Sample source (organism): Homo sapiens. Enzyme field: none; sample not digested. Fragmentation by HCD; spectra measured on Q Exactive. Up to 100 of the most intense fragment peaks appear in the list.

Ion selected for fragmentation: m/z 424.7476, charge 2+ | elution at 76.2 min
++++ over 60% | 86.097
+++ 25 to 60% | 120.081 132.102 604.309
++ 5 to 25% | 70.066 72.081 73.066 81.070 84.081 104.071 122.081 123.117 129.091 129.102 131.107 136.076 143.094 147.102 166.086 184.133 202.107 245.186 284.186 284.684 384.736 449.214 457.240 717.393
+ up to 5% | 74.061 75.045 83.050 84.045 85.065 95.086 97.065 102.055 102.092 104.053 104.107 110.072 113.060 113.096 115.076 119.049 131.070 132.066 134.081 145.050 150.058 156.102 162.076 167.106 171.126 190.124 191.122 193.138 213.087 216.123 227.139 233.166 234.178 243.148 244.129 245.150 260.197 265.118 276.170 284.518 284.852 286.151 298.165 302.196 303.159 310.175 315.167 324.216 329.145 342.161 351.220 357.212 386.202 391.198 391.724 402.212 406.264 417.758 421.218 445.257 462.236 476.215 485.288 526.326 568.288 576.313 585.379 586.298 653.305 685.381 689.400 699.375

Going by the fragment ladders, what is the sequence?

With a charge of 2+, the precursor at m/z 424.7476 amounts to 847.481 Da as a neutral molecule.

The b ions, taken from the N-terminus, build up from a proton (1.007):
b2 244.129: +243.122 = a gap that may be D + K, or R + S (this step gives no order)
b3 315.167: +71.038 = A
b4 386.202: +71.035 = A
b5 457.240: +71.038 = A
b6 604.309: +147.069 = F
b7 717.393: +113.084 = L/I
Going from the last b ion to the whole peptide (MH+ minus water): 113.08 = L/I

These singly charged ions give only part of the sequence: <gap 243.122>AAAFLL. Leu and Ile weigh the same, so both are written L.

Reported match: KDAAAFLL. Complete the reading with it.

243.122 = KD (calculated 243.122)
Calculated mass 847.480 Da; observed 847.481 Da.

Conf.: high
Annotated peaks:
  84.081 immonium K-NH3
  86.097 immonium L/I
  120.081 immonium F
  132.102 y1
  244.129 b2
  245.186 y2
  315.167 b3
  329.145 DAAA internal
  386.202 b4
  457.240 b5
  576.313 a6
  586.298 b6-H2O
  604.309 b6
  689.400 a7
  699.375 b7-H2O
  717.393 b7